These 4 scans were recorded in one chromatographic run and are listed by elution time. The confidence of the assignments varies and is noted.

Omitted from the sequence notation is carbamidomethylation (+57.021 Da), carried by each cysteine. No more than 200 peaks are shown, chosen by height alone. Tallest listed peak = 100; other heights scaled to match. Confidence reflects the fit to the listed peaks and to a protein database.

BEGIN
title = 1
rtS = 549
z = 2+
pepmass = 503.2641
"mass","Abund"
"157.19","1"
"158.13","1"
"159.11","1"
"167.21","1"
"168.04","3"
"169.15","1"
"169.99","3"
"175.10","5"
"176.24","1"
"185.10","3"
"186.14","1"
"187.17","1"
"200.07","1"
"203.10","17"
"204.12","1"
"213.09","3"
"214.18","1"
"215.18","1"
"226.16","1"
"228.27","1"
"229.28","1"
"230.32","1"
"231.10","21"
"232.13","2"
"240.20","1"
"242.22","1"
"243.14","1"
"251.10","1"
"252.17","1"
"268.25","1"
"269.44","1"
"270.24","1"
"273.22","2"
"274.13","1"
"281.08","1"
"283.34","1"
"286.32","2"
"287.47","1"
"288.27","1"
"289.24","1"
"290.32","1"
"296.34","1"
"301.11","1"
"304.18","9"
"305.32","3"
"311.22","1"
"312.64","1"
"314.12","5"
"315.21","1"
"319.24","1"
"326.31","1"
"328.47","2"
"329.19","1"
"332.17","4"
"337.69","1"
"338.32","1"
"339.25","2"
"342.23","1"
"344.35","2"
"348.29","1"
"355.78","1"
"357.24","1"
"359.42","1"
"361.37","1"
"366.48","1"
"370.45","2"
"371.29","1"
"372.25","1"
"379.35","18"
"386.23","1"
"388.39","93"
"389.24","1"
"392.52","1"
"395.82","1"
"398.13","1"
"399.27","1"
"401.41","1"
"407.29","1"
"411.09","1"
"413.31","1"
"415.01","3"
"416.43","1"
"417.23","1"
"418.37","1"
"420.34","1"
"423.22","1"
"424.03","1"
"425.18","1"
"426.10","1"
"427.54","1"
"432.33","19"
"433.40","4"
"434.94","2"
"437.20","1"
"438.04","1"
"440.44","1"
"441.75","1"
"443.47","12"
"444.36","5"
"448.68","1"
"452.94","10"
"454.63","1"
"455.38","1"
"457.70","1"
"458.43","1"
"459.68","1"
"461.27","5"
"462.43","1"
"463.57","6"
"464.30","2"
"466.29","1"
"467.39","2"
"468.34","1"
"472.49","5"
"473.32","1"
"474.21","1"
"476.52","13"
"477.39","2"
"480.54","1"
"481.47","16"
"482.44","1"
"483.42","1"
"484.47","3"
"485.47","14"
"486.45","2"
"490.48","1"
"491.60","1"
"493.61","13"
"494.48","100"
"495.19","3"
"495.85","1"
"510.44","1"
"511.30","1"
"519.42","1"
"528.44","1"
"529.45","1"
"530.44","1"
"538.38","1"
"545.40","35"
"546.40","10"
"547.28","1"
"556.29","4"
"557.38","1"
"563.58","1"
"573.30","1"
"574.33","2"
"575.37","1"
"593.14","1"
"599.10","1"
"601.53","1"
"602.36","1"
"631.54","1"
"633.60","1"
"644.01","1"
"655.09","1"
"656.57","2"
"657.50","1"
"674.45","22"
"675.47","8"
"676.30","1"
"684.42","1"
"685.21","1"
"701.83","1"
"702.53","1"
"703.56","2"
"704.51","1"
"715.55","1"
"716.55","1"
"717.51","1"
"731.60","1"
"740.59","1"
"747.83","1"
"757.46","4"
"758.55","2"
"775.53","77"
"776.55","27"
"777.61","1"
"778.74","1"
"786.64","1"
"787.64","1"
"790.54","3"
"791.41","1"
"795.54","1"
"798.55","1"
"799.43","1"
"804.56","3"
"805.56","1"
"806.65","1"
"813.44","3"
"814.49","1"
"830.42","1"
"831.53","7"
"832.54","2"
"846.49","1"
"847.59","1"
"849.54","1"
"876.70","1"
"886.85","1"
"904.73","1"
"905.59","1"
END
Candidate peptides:
1) TETELKER (secure)
Modifications: none | Share of listed intensity explained: 69% | Order taken from the database: K6-E7
Fragment ions: 175.10 (y1); 203.10 (a2); 213.09 (b2-H2O); 231.10 (b2); 304.18 (y2 or a3); 314.12 (b3-H2O); 332.17 (b3); 379.35 (y6-H2O++); 388.39 (y6++); 432.33 (y3); 433.40 (y3 13C); 452.94 (y7++); 461.27 (b4); 462.43 (b4 13C); 494.48 (parent-H2O++); 545.40 (y4); 546.40 (y4 13C); 556.29 (b5-H2O); 557.38 (b5-H2O 13C); 574.33 (b5); 575.37 (b5 13C); 674.45 (y5); 675.47 (y5 13C); 757.46 (y6-H2O); 775.53 (y6); 776.55 (y6 13C); 813.44 (b7-H2O); 814.49 (b7-H2O 13C); 831.53 (b7); 832.54 (b7 13C)

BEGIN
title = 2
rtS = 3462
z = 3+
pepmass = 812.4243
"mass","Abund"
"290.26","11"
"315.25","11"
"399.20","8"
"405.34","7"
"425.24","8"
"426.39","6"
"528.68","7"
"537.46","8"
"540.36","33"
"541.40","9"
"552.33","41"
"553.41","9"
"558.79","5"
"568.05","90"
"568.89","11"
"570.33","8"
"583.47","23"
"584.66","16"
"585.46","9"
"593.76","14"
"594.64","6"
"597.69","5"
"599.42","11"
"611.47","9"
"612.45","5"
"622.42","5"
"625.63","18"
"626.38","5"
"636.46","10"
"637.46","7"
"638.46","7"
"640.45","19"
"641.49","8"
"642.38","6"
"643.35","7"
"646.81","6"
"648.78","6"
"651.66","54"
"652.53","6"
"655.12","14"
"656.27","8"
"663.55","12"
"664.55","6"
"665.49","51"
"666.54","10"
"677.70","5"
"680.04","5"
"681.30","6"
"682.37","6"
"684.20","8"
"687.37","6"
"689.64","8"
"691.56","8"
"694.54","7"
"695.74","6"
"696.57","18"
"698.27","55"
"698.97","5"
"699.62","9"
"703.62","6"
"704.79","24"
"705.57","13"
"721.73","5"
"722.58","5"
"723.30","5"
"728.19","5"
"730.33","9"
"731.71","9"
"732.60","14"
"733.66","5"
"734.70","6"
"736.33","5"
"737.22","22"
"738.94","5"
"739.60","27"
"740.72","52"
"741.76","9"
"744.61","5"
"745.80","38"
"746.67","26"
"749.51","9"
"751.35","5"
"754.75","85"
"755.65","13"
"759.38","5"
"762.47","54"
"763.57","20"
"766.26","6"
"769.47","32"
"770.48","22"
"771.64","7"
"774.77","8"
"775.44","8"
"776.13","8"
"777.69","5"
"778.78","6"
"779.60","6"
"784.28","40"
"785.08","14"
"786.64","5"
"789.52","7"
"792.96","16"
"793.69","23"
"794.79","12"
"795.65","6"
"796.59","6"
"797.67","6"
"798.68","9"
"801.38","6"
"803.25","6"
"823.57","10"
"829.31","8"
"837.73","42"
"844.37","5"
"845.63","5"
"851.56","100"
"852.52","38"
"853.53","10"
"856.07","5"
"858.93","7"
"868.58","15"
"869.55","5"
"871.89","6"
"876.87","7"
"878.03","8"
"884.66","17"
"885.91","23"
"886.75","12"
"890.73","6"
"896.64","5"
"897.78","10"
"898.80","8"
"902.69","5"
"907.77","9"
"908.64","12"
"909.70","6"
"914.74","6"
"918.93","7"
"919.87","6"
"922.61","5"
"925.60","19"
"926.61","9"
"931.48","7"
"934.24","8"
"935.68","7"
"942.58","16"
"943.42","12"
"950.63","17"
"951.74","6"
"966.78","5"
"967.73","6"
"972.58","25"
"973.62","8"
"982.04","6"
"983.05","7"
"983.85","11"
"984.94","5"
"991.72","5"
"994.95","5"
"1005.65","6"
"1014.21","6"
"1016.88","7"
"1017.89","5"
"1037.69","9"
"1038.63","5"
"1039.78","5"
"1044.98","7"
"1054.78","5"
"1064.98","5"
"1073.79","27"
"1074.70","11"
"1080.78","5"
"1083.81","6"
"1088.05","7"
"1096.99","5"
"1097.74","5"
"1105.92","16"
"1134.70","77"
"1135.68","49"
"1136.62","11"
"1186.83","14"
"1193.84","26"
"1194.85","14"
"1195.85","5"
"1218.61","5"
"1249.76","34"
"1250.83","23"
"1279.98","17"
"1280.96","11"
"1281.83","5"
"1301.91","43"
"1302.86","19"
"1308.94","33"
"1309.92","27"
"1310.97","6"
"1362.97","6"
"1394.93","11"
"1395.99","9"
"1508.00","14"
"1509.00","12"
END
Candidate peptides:
1) VKGNVTYPITIDPSVWIFDDR (secure)
Modifications: none | Share of listed intensity explained: 35% | Order taken from the database: V1-T6, P8-I9, D20-R21
Fragment ions: 290.26 (y2); 405.34 (y3); 537.46 (b10++); 552.33 (y4); 553.41 (y4 13C); 568.05 (y9++); 599.42 (b6); 625.63 (y10++); 651.66 (b12++); 665.49 (y5); 666.54 (y5 13C); 732.60 (y12++); 762.47 (b7); 763.57 (b7 13C); 784.28 (b15-H2O++); 837.73 (y14++); 851.56 (y6); 852.52 (y6 13C); 942.58 (b17++); 950.63 (y7); 951.74 (y7 13C); 1037.69 (y8); 1038.63 (y8 13C); 1073.79 (b10 or b19++); 1134.70 (y9); 1135.68 (y9 13C); 1186.83 (b11); 1249.76 (y10); 1250.83 (y10 13C); 1301.91 (b12); 1302.86 (b12 13C)

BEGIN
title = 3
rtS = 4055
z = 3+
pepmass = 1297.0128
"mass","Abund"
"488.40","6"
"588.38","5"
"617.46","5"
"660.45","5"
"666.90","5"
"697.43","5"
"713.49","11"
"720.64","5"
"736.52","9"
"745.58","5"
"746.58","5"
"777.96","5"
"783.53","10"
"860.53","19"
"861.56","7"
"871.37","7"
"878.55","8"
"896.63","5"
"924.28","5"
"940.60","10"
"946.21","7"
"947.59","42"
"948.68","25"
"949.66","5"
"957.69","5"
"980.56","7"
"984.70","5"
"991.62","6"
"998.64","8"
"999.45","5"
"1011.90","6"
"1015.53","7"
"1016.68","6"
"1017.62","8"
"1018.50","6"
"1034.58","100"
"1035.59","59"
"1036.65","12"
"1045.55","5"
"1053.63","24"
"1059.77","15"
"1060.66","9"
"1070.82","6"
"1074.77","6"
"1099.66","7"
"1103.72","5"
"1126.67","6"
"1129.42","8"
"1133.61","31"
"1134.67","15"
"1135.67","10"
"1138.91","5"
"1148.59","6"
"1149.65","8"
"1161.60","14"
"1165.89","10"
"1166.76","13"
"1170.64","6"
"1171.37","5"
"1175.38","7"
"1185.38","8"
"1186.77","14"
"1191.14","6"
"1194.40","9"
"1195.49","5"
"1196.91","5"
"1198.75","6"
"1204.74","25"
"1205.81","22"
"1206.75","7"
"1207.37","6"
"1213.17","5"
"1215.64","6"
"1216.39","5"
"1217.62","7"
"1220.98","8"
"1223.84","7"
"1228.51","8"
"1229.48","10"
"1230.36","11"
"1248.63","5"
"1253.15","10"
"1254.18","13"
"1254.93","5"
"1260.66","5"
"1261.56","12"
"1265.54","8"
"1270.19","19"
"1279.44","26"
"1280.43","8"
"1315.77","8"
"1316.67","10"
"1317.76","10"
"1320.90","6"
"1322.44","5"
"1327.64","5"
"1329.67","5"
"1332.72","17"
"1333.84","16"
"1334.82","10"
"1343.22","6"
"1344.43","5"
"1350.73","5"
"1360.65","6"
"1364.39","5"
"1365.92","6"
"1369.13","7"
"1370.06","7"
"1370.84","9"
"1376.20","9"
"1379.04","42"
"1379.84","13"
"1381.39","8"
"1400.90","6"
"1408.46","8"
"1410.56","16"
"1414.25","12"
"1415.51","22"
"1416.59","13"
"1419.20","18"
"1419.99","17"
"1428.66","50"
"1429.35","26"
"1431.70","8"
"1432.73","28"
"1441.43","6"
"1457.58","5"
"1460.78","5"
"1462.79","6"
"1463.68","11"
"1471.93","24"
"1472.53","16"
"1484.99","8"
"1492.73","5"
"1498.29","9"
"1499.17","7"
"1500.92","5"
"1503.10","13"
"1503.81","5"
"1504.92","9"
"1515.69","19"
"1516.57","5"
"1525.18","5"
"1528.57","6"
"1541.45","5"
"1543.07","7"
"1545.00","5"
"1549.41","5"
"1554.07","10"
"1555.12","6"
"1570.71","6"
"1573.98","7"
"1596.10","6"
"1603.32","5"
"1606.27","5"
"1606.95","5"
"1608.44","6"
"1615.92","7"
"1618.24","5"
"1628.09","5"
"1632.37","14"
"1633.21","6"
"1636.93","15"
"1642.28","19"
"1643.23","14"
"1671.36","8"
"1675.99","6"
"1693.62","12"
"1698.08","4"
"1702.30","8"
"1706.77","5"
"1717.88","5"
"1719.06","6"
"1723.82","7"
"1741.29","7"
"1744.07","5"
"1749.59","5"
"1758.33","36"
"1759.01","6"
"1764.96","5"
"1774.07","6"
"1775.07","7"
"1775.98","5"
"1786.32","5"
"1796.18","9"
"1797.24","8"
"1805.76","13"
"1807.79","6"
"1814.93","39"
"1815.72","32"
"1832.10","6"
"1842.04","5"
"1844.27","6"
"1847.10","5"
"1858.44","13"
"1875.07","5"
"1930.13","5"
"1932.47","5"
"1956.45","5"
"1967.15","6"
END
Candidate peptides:
1) VDELGLGVYLPKEEVTVSSLQ(+0.98)EAVQAVSSDQELLSR (uncertain)
2) VDELGLGVYLPKEEVTVSSLQEAVQ(+0.98)AVSSDQELLSR (outside chance)
Same sequence; the site is what is uncertain.
Fragment ions, taking the likeliest candidate: 488.40 (y4); 617.46 (y5); 745.58 (y6); 783.53 (b8); 860.53 (y7); 861.56 (y7 13C); 947.59 (y8); 948.68 (y8 13C); 1034.58 (y9); 1035.59 (y9 13C); 1059.77 (b10); 1060.66 (b10 13C); 1133.61 (y10); 1134.67 (y10 13C); 1194.40 (b22++); 1204.74 (y11); 1205.81 (y11 13C); 1270.19 (b24-H2O++); 1279.44 (b24++); 1315.77 (y12-NH3); 1332.72 (y12); 1333.84 (y12 13C); 1379.04 (b26++); 1428.66 (b27++); 1431.70 (y13); 1471.93 (b28++); 1472.53 (y27++); 1515.69 (b29++); 1554.07 (y28++); 1636.93 (b31++); 1758.33 (b33++); 1814.93 (b34++); 1842.04 (b17)

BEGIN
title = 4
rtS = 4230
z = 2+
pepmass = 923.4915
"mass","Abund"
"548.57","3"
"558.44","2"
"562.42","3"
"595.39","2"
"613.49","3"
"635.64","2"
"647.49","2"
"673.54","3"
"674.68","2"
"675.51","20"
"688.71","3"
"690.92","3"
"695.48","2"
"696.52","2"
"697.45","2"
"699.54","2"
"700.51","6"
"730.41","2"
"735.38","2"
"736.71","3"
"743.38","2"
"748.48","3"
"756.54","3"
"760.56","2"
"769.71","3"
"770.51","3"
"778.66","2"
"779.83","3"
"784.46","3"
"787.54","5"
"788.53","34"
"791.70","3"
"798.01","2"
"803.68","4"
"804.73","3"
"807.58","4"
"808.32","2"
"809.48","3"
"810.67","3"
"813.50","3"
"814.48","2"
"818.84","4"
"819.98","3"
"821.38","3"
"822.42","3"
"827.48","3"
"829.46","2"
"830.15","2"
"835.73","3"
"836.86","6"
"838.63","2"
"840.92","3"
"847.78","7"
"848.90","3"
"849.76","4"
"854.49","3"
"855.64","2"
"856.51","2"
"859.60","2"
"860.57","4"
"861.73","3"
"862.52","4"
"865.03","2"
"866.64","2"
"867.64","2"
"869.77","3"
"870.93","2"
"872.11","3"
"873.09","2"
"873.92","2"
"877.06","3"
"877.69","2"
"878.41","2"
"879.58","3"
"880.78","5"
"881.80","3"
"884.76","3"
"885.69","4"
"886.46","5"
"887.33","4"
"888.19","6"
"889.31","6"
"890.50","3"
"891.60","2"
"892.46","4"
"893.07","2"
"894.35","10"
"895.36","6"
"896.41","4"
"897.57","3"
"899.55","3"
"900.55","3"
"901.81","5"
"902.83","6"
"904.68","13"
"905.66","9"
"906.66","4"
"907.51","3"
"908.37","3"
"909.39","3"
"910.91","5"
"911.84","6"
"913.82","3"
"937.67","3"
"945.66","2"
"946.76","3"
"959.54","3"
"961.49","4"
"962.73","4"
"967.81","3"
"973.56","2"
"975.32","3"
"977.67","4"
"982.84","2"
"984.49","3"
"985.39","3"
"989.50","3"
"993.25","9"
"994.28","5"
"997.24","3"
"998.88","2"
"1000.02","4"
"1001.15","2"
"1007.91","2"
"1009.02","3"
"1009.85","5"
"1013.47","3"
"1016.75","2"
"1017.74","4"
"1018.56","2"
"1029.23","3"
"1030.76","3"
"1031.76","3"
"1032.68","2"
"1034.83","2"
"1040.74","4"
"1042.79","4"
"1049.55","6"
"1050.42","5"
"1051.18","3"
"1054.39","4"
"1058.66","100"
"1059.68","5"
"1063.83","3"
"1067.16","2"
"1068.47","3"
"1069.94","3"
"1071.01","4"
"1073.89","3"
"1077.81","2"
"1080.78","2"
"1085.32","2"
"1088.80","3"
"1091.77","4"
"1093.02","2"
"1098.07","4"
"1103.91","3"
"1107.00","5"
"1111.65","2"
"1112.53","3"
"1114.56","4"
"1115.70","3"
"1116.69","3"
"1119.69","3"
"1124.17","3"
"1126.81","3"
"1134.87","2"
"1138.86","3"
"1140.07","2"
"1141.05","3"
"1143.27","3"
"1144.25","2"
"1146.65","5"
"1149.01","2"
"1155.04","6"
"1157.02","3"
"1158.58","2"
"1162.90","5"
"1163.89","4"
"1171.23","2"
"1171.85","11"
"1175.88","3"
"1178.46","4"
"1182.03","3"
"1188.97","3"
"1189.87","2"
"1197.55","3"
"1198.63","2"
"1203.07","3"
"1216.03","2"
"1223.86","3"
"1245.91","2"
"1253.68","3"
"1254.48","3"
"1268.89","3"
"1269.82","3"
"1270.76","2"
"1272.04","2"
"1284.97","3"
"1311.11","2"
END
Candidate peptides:
1) DFDALLIPGGFSPDLLR (favoured)
Fragment ions: 562.42 (b5); 613.49 (y5); 675.51 (b6); 700.51 (y6); 788.53 (b7); 904.68 (y8); 905.66 (y8 13C); 1058.66 (y10); 1059.68 (y10 13C); 1171.85 (y11)

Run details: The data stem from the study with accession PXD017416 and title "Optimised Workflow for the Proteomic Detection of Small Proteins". The sample is from Bacillus subtilis subsp. subtilis str. 168. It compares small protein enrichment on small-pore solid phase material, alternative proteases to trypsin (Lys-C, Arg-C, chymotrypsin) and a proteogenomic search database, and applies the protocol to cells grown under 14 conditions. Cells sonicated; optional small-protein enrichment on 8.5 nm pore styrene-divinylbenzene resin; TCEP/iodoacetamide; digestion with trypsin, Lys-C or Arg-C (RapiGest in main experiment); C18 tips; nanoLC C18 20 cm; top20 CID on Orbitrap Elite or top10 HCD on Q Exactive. Conditions of this sample: strain: 168 trp+; material: cells (intracellular proteins); extract: Arg-C digest; method: LTQ Orbitrap Elite, CID. The peptides result from digestion with trypsin. Dissociation method: CID. Fragments were measured at unit resolution, so match them within 0.5 m/z.